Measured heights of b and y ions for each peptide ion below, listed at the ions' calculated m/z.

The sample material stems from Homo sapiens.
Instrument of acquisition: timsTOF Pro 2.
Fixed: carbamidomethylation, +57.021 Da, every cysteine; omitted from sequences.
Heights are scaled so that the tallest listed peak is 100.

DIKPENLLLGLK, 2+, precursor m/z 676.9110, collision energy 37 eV
- 1206.709   43 b11
- 1093.625   33 b10
- 996.609   100 y9
- 923.520   47 b8
- 899.556   66 y8
- 810.436   42 b7
- 770.513   32 y7
- 656.471   83 y6
- 583.309   52 b5
- 543.386   32 y5
- 430.302   73 y4
- 317.218   88 y3

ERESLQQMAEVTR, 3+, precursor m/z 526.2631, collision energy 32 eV
- 1073.504   13 b9
- 871.427   25 b7
- 834.414   47 y7
- 743.368   85 b6
- 706.355   45 y6
- 615.310   51 b5
- 575.315   100 y5
- 504.278   77 y4
- 502.226   48 b4
- 415.194   45 b3
- 375.235   31 y3
- 372.188   36 b6++
- 286.151   31 b2
- 276.167   35 y2

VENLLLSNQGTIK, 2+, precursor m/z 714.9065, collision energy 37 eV
- 1200.695   39 y11
- 973.568   53 y9
- 860.484   56 y8
- 747.400   66 y7
- 660.367   72 y6
- 569.329   49 b5
- 546.325   51 y5
- 456.245   65 b4
- 418.266   42 y4
- 361.245   44 y3
- 343.161   100 b3

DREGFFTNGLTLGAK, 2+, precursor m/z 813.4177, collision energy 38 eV
- 1479.723   88 b14
- 1238.580   53 b11
- 1225.658   52 y12
- 1137.532   73 b10
- 1024.448   53 b9
- 874.499   100 y9
- 773.452   49 y8
- 752.336   55 b6
- 659.409   87 y7
- 605.268   88 b5
- 489.303   35 y5
- 388.255   61 y4
- 275.171   59 y3

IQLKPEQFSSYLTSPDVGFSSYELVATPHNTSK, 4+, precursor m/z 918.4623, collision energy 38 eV
- 1622.842   17 b14
- 1321.679   23 b11
- 1302.629   16 b23++
- 1196.627   30 y11
- 1175.582   34 y22++
- 1158.615   36 b10
- 1119.040   38 y21++
- 1071.583   34 b9
- 1069.544   64 b19++
- 1068.516   42 y20++
- 1025.000   60 y19++
- 984.551   32 b8
- 954.500   54 y9
- 918.960   56 y17++
- 917.965   53 b16++
- 869.426   29 y16++
- 855.432   28 y8
- 840.915   36 y15++
- 837.483   7 b7
- 784.395   32 y7
- 768.409   44 b13++
- 717.885   36 b12++
- 683.347   32 y6
- 661.343   44 b11++
- 586.294   21 y5
- 534.296   38 y10++
- 477.754   62 y9++
- 449.235   34 y4
- 355.234   15 b3
- 242.168   100 b4++
- 242.150   49 b2

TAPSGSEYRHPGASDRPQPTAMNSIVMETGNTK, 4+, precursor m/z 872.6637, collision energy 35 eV
- 1305.112   18 b25++
- 1248.570   37 b24++
- 1205.054   19 b23++
- 1201.576   62 y23++
- 1086.496   32 b10
- 1045.504   31 y19++
- 996.470   52 b19++
- 992.508   39 y9
- 987.990   63 y18++
- 879.424   68 y8
- 861.413   47 y16++
- 780.356   42 y7
- 698.334   69 y13++
- 649.315   38 y6
- 543.752   100 b10++
- 520.273   21 y5
- 501.230   27 b6
- 362.203   69 y3
- 248.160   38 y2

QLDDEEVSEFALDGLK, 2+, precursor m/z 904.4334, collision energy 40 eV
- 1566.717   33 y14
- 1336.663   29 y12
- 1263.538   100 b11
- 1207.620   17 y11
- 1078.578   39 y10
- 979.509   56 y9
- 916.389   50 b8
- 892.477   10 y8
- 829.357   52 b7
- 763.435   35 y7
- 730.289   58 b6
- 616.366   50 y6
- 601.246   58 b5
- 545.329   58 y5
- 472.204   59 b4
- 432.245   57 y4
- 357.177   73 b3
- 317.218   49 y3
- 242.150   28 b2

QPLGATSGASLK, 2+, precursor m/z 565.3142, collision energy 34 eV
- 904.510   53 y10
- 791.426   44 y9
- 734.404   44 y8
- 663.367   100 y7
- 475.287   40 y5
- 418.266   22 y4
- 347.229   50 y3

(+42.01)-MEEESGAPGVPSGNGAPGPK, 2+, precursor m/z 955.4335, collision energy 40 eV
- 1349.681   29 y16
- 1205.627   12 y14
- 1134.590   56 y13
- 1037.537   22 y12
- 1029.419   43 b10
- 980.516   31 y11
- 930.351   39 b9
- 881.448   82 y10
- 776.277   70 b7
- 705.240   81 b6
- 697.363   28 y8
- 648.218   68 b5
- 561.186   92 b4
- 526.298   94 y6
- 432.144   100 b3
- 398.240   75 y4
- 303.101   69 b2

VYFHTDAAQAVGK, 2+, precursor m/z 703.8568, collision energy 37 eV
- 1203.579   36 b11
- 1144.575   38 y11
- 1104.511   43 b10
- 1033.474   38 b9
- 997.506   45 y10
- 905.415   43 b8
- 860.447   100 y9
- 834.378   71 b7
- 763.341   34 b6
- 759.400   50 y8
- 648.314   39 b5
- 644.373   33 y7
- 573.336   55 y6
- 547.266   8 b4
- 374.240   57 y4
- 303.203   28 y3

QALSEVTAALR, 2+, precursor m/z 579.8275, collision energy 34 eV
- 1030.589   38 y10
- 959.552   46 y9
- 846.468   76 y8
- 759.436   39 y7
- 630.393   38 y6
- 531.325   100 y5
- 430.277   68 y4

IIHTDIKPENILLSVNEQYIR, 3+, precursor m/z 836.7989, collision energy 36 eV
- 1387.794   62 b12
- 1274.710   43 b11
- 1234.679   31 y10
- 1141.611   46 y19++
- 1121.595   52 y9
- 1073.081   26 y18++
- 1029.565   76 b18++
- 1022.557   68 y17++
- 1008.511   57 y8
- 965.536   20 b17++
- 921.479   69 y7
- 901.015   52 b16++
- 844.454   46 y14++
- 822.410   79 y6
- 821.488   19 b7
- 794.459   45 b14++
- 750.943   92 b13++
- 708.367   73 y5
- 694.401   72 b12++
- 693.393   19 b6
- 637.859   53 b11++
- 580.309   51 b5
- 524.295   54 b9++
- 465.282   63 b4
- 461.243   86 y7++
- 451.266   56 y3
- 411.709   100 y6++
- 364.234   72 b3

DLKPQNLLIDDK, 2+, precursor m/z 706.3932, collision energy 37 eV
- 1183.668   48 y10
- 1150.647   42 b10
- 1055.573   81 y9
- 1035.620   39 b9
- 958.520   30 y8
- 922.536   23 b8
- 830.462   21 y7
- 809.452   10 b7
- 716.419   32 y6
- 696.367   50 b6
- 603.335   42 y5
- 582.325   10 b5
- 490.251   53 y4
- 377.167   100 y3
- 357.213   62 b3
- 262.140   89 y2